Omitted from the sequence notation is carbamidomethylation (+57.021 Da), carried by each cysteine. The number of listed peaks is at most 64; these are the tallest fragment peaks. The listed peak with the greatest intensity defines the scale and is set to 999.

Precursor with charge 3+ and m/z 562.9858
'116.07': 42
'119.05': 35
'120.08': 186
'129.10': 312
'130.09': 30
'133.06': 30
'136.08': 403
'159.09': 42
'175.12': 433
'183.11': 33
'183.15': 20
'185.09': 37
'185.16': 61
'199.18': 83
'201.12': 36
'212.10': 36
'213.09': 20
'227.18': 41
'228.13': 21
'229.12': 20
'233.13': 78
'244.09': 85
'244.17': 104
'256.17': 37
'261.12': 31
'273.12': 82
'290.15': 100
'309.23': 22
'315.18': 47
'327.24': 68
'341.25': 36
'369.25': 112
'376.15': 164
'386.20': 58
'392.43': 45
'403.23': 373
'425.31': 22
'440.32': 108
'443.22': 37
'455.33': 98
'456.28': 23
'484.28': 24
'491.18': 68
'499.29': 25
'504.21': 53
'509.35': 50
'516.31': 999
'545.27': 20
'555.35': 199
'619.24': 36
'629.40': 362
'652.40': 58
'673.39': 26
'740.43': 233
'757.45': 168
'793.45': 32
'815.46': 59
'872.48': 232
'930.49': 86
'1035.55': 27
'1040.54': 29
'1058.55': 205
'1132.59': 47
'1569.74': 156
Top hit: VKVIDPYDQILLDR 0.95
Modified residues: none
Chemical formula: C77H127N19O23
Calculated monoisotopic mass: 1685.9352 Da
Precursor mass error: +0.2 ppm
Bond coverage: 11 of 13
Protein match: Putative transmembrane transport protein (G4V9Y3)
Protein's organism: Schistosoma mansoni
Neutral mass: 1685.936 Da
Peak annotations: {"175.12": "y1", "290.15": "y2", "403.23": "y3", "516.31": "y4", "629.40": "y5", "757.45": "y6", "872.48": "y7", "1035.55": "y8", "1132.59": "y9", "327.24": "b3", "440.32": "b4", "555.35": "b5", "652.40": "b6", "815.46": "b7", "930.49": "b8", "1058.55": "b9", "273.12": "y2-NH3", "386.20": "y3-NH3", "499.29": "y4-NH3", "740.43": "y6-NH3", "309.23": "b3-H2O", "1040.54": "b9-H2O", "185.09": "DP-CO internal", "199.18": "IL-CO internal", "201.12": "ID-CO internal", "213.09": "DP internal", "227.18": "IL internal", "229.12": "ID internal", "233.13": "PY-CO internal", "244.09": "DQ internal", "261.12": "PY internal", "341.25": "KVI internal", "376.15": "DPY internal", "456.28": "KVID internal", "491.18": "DPYD internal", "504.21": "PYDQ internal", "136.08": "imm(Y)"}

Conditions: The sample material stems from Schistosoma mansoni. Experimental condition: material: esophageal fragment; time: adult, 45 days after mouse infection. The peptides come from proteins digested with trypsin.